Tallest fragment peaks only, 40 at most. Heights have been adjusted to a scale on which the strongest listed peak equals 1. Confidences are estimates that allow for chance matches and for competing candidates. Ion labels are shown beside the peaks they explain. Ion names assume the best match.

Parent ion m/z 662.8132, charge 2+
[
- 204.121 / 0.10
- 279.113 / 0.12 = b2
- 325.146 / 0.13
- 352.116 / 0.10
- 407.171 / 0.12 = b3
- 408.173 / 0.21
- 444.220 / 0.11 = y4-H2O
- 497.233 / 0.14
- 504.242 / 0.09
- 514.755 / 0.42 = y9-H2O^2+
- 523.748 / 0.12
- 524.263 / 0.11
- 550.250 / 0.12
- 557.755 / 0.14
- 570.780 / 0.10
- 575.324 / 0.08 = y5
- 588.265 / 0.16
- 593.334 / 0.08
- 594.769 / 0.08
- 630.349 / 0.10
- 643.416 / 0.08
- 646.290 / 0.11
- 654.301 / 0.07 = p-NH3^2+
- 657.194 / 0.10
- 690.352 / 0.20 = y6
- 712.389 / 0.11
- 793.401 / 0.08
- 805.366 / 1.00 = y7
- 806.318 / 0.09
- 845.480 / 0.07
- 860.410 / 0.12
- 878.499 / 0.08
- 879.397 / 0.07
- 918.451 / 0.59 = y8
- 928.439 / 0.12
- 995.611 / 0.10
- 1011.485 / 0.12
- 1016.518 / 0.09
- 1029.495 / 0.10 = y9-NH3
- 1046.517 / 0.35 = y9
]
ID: FMQIDDLESAR
Chance of being right: 99%
Theoretical neutral mass: 1323.6129 Da; Mass error: -0.8 ppm; Residues the ladder does not order: F1-M2, L7-R11

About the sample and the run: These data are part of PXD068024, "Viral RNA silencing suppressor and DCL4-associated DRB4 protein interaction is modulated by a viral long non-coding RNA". Source organism: Nicotiana benthamiana. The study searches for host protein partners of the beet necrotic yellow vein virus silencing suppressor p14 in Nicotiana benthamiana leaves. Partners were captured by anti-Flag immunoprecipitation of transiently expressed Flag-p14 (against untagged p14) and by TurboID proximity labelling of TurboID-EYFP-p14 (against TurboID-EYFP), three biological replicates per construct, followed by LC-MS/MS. Digestion was done with trypsin.